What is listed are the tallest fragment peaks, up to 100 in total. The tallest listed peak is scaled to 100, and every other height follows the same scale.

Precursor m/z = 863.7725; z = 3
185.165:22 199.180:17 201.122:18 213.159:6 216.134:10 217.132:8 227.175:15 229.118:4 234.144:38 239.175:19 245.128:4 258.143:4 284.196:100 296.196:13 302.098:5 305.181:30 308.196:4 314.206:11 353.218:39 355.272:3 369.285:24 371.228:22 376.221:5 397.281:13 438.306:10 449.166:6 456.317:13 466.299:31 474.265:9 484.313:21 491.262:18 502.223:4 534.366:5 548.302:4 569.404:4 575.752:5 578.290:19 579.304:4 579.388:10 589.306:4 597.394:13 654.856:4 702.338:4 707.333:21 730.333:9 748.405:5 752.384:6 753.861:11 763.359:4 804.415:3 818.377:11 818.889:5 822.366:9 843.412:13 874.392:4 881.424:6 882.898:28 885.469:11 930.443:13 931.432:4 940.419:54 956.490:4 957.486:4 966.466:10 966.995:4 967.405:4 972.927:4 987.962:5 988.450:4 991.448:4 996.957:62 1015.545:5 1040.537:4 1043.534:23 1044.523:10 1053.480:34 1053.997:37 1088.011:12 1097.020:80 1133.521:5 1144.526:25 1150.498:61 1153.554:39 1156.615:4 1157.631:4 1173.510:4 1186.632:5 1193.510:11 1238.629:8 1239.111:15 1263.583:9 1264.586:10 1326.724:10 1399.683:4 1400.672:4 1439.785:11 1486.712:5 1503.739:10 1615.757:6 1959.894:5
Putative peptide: LGILSLLDEESRLPSGSDESWASK
Match confidence: 99%
Modified residues: none; Molecular formula: C112H181N29O41; Precursor mass error: -0.5 ppm; Matched intensity: 63%; Bonds covered: 16 of 23; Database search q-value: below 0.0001; From protein: Myosin-4 (MYO4, P32492); Observed mass: 2588.296 Da; Order not shown by the fragments: L1-I3, S11-R12, P14-S17, S23-K24
Fragment annotation: 234.144 (y2+), 305.181 (y3+), 491.262 (y4+), 578.290 (y5+), 707.333 (y6+), 822.366 (y7+), 1150.498 (y11+), 575.752 (y11++), 1263.583 (y12+), 753.861 (y14++), 818.377 (y15++), 882.898 (y16++), 940.419 (y17++), 996.957 (y18++), 1097.020 (y20++), 1153.554 (y21++), 284.196 (b3+), 397.281 (b4+), 484.313 (b5+), 597.394 (b6+), 1326.724 (b12+), 216.134 (y2-H2O+), 874.392 (y16-NH3++), 987.962 (y18-H2O++), 988.450 (y18-NH3++), 1088.011 (y20-H2O++), 466.299 (b5-H2O+), 579.388 (b6-H2O+), 654.856 (b12-H2O++), 369.285 (a4+), 456.317 (a5+), 569.404 (a6+), 199.180 (int. IL-CO), 201.122 (int. LS), 227.175 (int. IL), 229.118 (int. LD), 296.196 (int. ILS-H2O), 314.206 (int. ILS), 371.228 (int. GILS), 502.223 (int. EESR), 1264.586 (y12+ isotope)

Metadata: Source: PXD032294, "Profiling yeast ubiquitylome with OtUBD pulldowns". Origin (species): Saccharomyces cerevisiae. Sample conditions: material: whole cell lysate, affinity pulldown eluate; medium: YPD; time: mid-exponential phase. Proteins were proteolysed with trypsin. Mass spectrometer used: Q Exactive.